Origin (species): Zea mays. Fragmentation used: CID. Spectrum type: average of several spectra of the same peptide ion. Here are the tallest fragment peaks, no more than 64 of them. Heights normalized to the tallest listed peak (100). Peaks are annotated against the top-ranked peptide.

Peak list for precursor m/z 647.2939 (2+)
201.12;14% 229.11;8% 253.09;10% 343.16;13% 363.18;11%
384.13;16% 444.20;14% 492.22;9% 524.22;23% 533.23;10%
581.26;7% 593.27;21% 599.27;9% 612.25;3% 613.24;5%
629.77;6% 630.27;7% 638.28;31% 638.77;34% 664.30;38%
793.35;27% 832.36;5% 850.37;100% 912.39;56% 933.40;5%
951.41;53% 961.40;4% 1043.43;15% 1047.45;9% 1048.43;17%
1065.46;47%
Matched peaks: a2 = 201.12, b2 = 229.11, b3 = 343.16, y3 = 363.18, b4 = 444.20, y4 = 492.22, y10-H2O^2 = 524.22, y10^2 = 533.23, y11-NH3^2 = 581.26, y5 = 593.27, b6-H2O = 612.25, b6-NH3 = 613.24, b6 = 630.27, parent-H2O^2 = 638.28, parent-NH3^2 = 638.77, y6 = 664.30, y7 = 793.35, y8-H2O = 832.36, y8 = 850.37, y9-H2O = 933.40, y9 = 951.41, y10-H2O = 1047.45, y10-NH3 = 1048.43, y10 = 1065.46
Ranking:
1. DLNTGEATESEK | 99%
Calculated monoisotopic mass: 1292.5732 Da | Cleavages seen: 8 of 11 | Order not fixed by the main ion series: D1-L2, S10-K12